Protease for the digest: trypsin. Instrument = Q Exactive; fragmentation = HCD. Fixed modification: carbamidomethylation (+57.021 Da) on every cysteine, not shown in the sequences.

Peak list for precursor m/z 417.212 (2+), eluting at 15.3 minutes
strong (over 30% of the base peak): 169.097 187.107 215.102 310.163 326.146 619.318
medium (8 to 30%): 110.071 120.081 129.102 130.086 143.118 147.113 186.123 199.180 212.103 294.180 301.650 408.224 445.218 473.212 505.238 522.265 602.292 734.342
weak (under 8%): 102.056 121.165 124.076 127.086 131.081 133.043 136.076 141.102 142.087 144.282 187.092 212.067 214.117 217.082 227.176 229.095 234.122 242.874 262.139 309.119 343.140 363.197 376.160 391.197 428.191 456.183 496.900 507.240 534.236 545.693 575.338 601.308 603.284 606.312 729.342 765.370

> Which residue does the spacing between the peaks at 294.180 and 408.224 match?
They sit 114.044 apart, and that matches asparagine (N) (residue mass 114.043).

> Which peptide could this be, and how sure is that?
1. VDPNNFK: very strong

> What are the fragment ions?
120.081 -> immonium F, 129.102 -> y1-18, 130.086 -> y1-17, 147.113 -> y1, 187.107 -> a2, 212.103 -> internal PN, 215.102 -> b2, 229.095 -> internal NN, 294.180 -> y2, 301.650 -> y5-17^2, 310.163 -> y5^2, 326.146 -> internal PNN, 376.160 -> internal NNF, 391.197 -> y3-17, 408.224 -> y3, 473.212 -> internal PNNF, 505.238 -> y4-17, 522.265 -> y4, 602.292 -> y5-17, 619.318 -> y5, 734.342 -> y6

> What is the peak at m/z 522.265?
m/z 522.265 corresponds to y4, i.e. the last 4 residues (NNFK), charge 1+.